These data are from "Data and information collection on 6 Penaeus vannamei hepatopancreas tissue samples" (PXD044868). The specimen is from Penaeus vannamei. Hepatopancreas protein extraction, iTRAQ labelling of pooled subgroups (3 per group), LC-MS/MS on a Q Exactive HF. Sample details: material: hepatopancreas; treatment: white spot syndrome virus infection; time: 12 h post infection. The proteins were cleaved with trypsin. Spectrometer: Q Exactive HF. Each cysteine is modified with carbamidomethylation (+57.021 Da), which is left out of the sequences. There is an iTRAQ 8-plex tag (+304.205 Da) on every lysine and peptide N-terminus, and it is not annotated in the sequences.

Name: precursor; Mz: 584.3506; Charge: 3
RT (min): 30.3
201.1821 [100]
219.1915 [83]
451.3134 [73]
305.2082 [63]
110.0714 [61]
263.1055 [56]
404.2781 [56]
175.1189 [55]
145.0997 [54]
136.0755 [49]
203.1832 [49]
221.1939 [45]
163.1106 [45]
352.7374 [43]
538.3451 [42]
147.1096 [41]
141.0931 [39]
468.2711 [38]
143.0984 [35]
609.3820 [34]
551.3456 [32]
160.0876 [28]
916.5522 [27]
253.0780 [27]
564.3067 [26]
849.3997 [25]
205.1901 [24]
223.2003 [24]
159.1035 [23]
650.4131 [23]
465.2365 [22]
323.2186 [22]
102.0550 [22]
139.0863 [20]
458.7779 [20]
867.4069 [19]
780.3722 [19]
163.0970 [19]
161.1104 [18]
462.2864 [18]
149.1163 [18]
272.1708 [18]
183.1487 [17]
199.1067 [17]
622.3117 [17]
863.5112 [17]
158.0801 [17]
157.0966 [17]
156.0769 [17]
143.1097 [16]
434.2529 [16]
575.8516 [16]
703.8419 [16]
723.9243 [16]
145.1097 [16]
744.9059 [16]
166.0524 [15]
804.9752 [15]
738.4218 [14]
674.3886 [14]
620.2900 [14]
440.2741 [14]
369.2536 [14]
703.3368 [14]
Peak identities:
y1 +R 175.1189
y2 +P 272.1708
y3^2 +K 352.7374
y5 +PD 916.5522
y5^2 458.7779
y9^2 674.3886
b1 +V 404.2781
b2 +F 551.3456
b3 +V 650.4131
Putative IDs:
1. VFVANPDKPR [firm]
Monoisotopic mass: 1750.0351 Da | Mass error: -2.9 ppm | Share of listed intensity explained: 15% | Bonds covered: 7 of 9 | Observed mass: 1750.030 Da | Residues the ladder does not order: A4-N5, P6-D7